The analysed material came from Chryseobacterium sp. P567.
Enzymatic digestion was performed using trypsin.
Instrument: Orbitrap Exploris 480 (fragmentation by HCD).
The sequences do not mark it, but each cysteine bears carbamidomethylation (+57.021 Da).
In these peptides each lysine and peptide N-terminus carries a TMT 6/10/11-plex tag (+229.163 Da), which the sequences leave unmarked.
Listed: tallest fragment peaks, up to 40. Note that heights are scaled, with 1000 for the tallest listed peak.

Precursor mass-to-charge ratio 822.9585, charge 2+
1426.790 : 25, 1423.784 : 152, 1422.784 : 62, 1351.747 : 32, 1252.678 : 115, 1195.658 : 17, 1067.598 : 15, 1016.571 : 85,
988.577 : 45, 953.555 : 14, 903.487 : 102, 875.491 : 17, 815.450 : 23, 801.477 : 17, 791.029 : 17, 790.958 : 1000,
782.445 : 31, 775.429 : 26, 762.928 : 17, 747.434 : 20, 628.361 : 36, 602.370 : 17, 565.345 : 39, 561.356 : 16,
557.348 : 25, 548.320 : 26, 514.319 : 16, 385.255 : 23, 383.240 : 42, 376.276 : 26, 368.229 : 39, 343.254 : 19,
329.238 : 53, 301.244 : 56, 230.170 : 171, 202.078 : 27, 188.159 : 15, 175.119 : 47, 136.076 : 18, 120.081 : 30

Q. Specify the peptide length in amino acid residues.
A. Peptide length = 13 residues.

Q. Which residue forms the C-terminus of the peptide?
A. R (arginine).

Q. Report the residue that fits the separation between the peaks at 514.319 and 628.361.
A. The difference is 114.042, which corresponds to asparagine (N), residue mass 114.043.

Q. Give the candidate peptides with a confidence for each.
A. VGGANFQIPM(+15.99)PIR (near certain, 99%)

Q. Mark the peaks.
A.
120.081  imm. F
175.119  y1
230.170  whole tag
301.244  a1
329.238  b1
368.229  y3-NH3
385.255  y3
514.319  b4
565.345  y5-CH4SO
628.361  b5
747.434  a6
775.429  b6
790.958  precursor-CH4SO(2+)
875.491  a7
903.487  b7
953.555  y8-CH4SO
988.577  a8
1016.571  b8
1067.598  y9-CH4SO
1195.658  y11-CH4SO
1252.678  y12-CH4SO